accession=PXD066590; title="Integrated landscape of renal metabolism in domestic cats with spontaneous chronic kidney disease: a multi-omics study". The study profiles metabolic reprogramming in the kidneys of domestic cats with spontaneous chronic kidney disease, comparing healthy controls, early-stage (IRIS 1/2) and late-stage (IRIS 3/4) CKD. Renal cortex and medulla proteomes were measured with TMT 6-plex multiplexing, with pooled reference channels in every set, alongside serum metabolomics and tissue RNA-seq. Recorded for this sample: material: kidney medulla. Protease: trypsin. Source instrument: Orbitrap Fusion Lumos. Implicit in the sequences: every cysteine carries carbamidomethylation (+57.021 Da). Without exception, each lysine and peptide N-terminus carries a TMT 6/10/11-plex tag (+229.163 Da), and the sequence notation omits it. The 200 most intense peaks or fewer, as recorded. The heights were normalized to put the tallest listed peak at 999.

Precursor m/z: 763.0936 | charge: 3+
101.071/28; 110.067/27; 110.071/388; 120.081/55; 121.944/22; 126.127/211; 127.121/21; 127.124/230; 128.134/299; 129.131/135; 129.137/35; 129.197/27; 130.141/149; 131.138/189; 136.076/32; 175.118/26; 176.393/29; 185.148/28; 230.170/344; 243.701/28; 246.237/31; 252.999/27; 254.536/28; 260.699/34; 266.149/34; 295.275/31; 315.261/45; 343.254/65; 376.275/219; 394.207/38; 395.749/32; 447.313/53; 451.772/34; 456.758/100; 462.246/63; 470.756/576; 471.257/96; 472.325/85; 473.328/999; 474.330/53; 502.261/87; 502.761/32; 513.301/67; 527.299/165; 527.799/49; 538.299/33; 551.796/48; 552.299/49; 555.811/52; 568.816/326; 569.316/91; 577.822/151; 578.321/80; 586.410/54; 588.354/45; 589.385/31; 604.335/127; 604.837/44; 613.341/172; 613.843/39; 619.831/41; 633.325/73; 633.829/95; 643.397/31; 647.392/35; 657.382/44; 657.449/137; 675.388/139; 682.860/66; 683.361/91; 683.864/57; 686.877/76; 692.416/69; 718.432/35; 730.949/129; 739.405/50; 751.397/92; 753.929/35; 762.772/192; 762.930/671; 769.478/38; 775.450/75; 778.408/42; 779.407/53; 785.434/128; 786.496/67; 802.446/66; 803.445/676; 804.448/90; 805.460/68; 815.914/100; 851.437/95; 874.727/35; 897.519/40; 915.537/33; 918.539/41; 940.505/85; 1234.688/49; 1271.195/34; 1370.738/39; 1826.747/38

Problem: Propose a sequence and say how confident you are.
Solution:
1) ISASSQHLTAFEEAIPK [0.99]

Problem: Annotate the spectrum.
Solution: 101.071 [imm. Q] | 110.071 [imm. H] | 120.081 [imm. F] | 126.127 [reporter ion] | 127.121 [reporter ion] | 127.124 [reporter ion] | 128.134 [reporter ion] | 129.131 [reporter ion] | 129.137 [reporter ion] | 130.141 [reporter ion] | 131.138 [reporter ion] | 230.170 [intact tag] | 315.261 [a1] | 343.254 [b1] | 376.275 [y1] | 462.246 [b7-NH3++] | 470.756 [b7++] | 471.257 [b7++ iso1] | 473.328 [y2] | 474.330 [y2 iso1] | 527.299 [b8++] | 527.799 [b8++ iso1] | 568.816 [b9-H2O++] | 569.316 [b9-H2O++ iso1] | 577.822 [b9++] | 578.321 [b9++ iso1] | 586.410 [y3] | 588.354 [b4] | 604.335 [b10-H2O++] | 604.837 [b10-H2O++ iso1] | 613.341 [b10++] | 613.843 [b10++ iso1] | 647.392 [a5] | 657.382 [b5-H2O] | 657.449 [y4] | 675.388 [b5] | 686.877 [b11++] | 751.397 [b12++] | 775.450 [a6] | 785.434 [b6-H2O] | 786.496 [y5] | 803.445 [b6] | 804.448 [b6 iso1] | 815.914 [b13++] | 851.437 [b14++] | 897.519 [y6-H2O] | 915.537 [y6] | 940.505 [b7] | 1234.688 [y9]

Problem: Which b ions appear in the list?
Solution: b1, b4, b5, b6, b7, b8, b9, b10, b11, b12, b13 and b14.

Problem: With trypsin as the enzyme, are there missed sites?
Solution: No, none.